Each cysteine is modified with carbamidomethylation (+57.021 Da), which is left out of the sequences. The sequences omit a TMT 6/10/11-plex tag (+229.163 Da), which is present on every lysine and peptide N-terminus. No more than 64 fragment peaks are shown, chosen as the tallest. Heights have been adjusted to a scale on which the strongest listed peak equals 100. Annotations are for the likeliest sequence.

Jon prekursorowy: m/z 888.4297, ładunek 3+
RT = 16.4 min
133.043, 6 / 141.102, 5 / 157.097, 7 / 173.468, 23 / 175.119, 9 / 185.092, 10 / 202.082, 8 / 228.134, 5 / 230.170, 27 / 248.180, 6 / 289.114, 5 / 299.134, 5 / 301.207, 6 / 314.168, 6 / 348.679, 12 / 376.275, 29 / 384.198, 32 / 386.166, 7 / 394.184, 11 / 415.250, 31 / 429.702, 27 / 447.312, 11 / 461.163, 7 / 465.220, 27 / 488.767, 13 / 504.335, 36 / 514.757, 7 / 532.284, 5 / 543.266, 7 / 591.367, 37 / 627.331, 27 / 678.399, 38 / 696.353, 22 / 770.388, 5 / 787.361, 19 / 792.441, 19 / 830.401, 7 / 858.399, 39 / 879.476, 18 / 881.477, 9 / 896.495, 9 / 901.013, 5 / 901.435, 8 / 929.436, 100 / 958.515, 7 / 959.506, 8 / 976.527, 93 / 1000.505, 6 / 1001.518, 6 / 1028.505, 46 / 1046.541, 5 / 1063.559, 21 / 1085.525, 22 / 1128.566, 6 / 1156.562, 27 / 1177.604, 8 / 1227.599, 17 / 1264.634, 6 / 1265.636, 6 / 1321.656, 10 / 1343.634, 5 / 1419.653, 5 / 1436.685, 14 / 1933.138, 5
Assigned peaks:
- 133.043: immonium C(cam)
- 157.097: int VG
- 185.092: int SP
- 202.082: int SN
- 228.134: int AVG
- 230.170: whole tag
- 289.114: int SNS
- 299.134: int NSP
- 301.207: b1
- 376.275: y1
- 386.166: int SNSP
- 415.250: b2
- 447.312: y2
- 488.767: y8++
- 504.335: y3
- 532.284: y9++
- 591.367: y4
- 627.331: b4
- 678.399: y5
- 787.361: b5
- 792.441: y6
- 830.401: a6
- 858.399: b6
- 879.476: y7
- 901.435: a7
- 929.436: b7
- 958.515: y8-H2O
- 959.506: y8-NH3
- 976.527: y8
- 1000.505: a8
- 1001.518: a8 isotope
- 1028.505: b8
- 1046.541: y9-NH3
- 1063.559: y9
- 1085.525: b9
- 1128.566: a10
- 1156.562: b10
- 1177.604: y10
- 1227.599: b11
- 1264.634: y11
- 1265.636: y11 isotope
- 1321.656: y12
- 1419.653: y13-NH3
- 1436.685: y13
Putative IDs:
1. ANPDCAAVGAAN(deam)GSNSPSNSSGAK - strong, 95%
Modifications: deamidation on N12; Theoretical neutral mass: 2662.2659 Da; Bond coverage: 22 of 23; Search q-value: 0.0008; Protein match: Putative phosphoinositide binding protein (CTHT_0051170, G0SDB4); Position in protein: 37-60; Protein's organism: Chaetomium thermophilum; Measured neutral mass: 2662.267 Da; Order not fixed by the main ion series: P3-D4

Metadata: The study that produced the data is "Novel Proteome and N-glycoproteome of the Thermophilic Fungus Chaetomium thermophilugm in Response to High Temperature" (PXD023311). The sample derives from Thermochaetoides thermophila. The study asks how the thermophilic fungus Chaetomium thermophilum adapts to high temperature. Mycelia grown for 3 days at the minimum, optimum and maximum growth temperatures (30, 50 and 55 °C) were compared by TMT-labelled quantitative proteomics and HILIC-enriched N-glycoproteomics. Recorded for this sample: strain: CGMCC 3.17990; material: mycelium; medium: CCM medium; time: 3 days growth; temperature: 30, 50 and 55 °C mixed in one TMT set; fraction: 3. Proteolysis: trypsin. The fragmentation method was HCD, and the measurements were made on Q Exactive Plus.